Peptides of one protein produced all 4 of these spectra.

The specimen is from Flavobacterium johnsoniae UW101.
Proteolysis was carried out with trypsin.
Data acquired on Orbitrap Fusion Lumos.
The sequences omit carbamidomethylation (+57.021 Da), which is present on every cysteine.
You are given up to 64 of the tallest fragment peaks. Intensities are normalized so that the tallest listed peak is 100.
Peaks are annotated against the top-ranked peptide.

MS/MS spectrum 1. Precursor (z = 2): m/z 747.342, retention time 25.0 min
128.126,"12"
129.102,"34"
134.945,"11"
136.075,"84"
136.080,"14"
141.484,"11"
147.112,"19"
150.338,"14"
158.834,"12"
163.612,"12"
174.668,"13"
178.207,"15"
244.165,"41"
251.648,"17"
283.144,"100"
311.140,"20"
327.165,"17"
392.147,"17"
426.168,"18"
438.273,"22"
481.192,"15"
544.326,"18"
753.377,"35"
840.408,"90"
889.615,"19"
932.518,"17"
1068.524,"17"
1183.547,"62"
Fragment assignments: 283.144 is a2 | 840.408 is y7 | 136.075 is immonium Y | 1183.547 is y10 | 753.377 is y6 | 129.102 is y1-H2O | 438.273 is y3 | 311.140 is b2 | 147.112 is y1 | 426.168 is b3 | 1068.524 is y9 | 392.147 is int. FDE
Best hit: YFDEVSGEEKYK
Assignment confidence: confident, 99%
Could also be: nothing close

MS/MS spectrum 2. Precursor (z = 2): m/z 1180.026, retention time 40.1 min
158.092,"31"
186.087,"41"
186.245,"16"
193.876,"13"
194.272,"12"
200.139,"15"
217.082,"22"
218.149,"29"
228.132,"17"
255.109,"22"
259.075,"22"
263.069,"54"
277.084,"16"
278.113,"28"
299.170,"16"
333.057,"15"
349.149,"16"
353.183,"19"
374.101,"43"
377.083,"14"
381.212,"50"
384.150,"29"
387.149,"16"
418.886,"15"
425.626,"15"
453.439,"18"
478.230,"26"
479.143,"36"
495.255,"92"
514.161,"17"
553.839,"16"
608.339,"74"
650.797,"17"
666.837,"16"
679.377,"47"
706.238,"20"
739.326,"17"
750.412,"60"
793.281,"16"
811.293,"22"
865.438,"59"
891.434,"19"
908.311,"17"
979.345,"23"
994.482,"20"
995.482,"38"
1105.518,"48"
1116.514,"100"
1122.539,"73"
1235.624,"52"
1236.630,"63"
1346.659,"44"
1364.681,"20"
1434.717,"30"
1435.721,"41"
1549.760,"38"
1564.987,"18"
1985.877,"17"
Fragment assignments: 495.255 is y4 | 608.339 is y5 | 1122.539 is y10 | 1236.630 is y11 isotope | 750.412 is y7 | 865.438 is y8 | 263.069 is int. M[Oxidation]D | 1235.624 is y11 | 381.212 is y3 | 1105.518 is y10-NH3 | 679.377 is y6 | 1346.659 is y12-NH3 | 186.087 is b2 | 1435.721 is y13 isotope | 479.143 is int. SEM[Oxidation]D | 158.092 is a2 | 1434.717 is y13 | 384.150 is b4-H2O | 218.149 is y2 | 278.113 is int. NY | 478.230 is y4-NH3 | 979.345 is b9-NH3 | 255.109 is b3-H2O | 217.082 is int. SE | 811.293 is b7 | 259.075 is int. EM[Oxidation]-H2O | 994.482 is y9 | 908.311 is b8-NH3 | 228.132 is int. LN | 277.084 is int. EM[Oxidation] | 349.149 is int. NYA | 299.170 is int. ALN | 793.281 is b7-H2O | 387.149 is int. EDAA | 200.139 is y2-H2O
Best hit: NASEM[Oxidation]DFNAQIQEDAALNYAK
Assignment confidence: confident, 99%
Could also be: nothing close

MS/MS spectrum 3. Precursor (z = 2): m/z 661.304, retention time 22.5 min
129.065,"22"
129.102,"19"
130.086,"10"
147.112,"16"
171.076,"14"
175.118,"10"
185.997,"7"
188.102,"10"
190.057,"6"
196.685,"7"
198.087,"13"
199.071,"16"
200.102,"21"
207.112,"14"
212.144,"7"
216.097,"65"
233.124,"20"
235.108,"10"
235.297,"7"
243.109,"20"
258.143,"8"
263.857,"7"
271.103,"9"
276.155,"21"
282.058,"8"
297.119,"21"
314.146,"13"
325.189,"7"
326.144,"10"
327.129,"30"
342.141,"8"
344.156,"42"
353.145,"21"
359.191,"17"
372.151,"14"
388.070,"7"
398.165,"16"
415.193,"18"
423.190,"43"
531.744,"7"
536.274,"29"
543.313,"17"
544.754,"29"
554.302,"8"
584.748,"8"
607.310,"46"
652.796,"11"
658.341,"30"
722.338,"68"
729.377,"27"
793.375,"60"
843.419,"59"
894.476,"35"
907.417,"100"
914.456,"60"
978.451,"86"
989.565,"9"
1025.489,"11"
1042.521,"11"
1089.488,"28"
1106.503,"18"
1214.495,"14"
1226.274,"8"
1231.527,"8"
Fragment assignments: 907.417 is y8 | 978.451 is y9 | 722.338 is y6 | 216.097 is b2 | 914.456 is y9-CH4SO | 793.375 is y7 | 843.419 is y8-CH4SO | 607.310 is y5 | 423.190 is y3 | 344.156 is b3 | 658.341 is y6-CH4SO | 327.129 is b3-NH3 | 536.274 is y4 | 544.754 is y10-H2O++ | 1089.488 is y10-NH3 | 729.377 is y7-CH4SO | 276.155 is y2 | 200.102 is int. QA | 243.109 is int. NQ | 129.102 is y1-H2O | 415.193 is b4 | 1106.503 is y10 | 359.191 is y3-CH4SO | 543.313 is y5-CH4SO | 147.112 is y1 | 199.071 is b2-NH3 | 398.165 is b4-NH3 | 372.151 is int. ANAD | 198.087 is b2-H2O | 314.146 is int. NQA | 652.796 is precursor-NH3++ | 1042.521 is y10-CH4SO | 188.102 is a2 | 130.086 is y1-NH3 | 326.144 is b3-H2O | 258.143 is y2-H2O
Best hit: TNQANADALM[Oxidation]EK
Assignment confidence: confident, 99%
Could also be: nothing close

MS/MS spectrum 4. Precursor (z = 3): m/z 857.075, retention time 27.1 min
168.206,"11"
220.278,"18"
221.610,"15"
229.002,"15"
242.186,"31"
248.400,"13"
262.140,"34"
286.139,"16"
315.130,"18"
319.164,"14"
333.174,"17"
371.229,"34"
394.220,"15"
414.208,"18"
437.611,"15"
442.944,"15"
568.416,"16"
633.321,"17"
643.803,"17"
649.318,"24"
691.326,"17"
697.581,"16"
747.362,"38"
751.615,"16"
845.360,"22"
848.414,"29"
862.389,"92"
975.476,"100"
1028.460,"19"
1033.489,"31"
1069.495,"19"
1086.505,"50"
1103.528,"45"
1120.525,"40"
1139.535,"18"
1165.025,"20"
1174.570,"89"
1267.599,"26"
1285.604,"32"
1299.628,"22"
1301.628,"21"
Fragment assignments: 975.476 is y8 | 862.389 is y7 | 1174.570 is y10 | 1086.505 is y9-NH3 | 1103.528 is y9 | 1120.525 is b10 | 747.362 is y6 | 371.229 is b3 | 262.140 is y2 | 1285.604 is y11-NH3 | 242.186 is b2 | 1033.489 is b9 | 848.414 is b7 | 1267.599 is b11 | 649.318 is b5 | 845.360 is y7-NH3 | 315.130 is int. DQA | 633.321 is y5
Best hit: LKEYDQAANSFQAQIDNNKEDK
Assignment confidence: confident, 99%
Could also be: nothing close

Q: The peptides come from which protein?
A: Tetratricopeptide TPR_2 repeat protein (Fjoh_2246, A5FHQ3).

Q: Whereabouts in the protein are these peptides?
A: TNQANADALMEK (80-91), YFDEVSGEEKYK (196-207), NASEMDFNAQIQEDAALNYAK (339-359), LKEYDQAANSFQAQIDNNKEDK (514-535).

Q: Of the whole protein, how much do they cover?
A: The peptides include 67 of the 1004 residues of the protein (7%).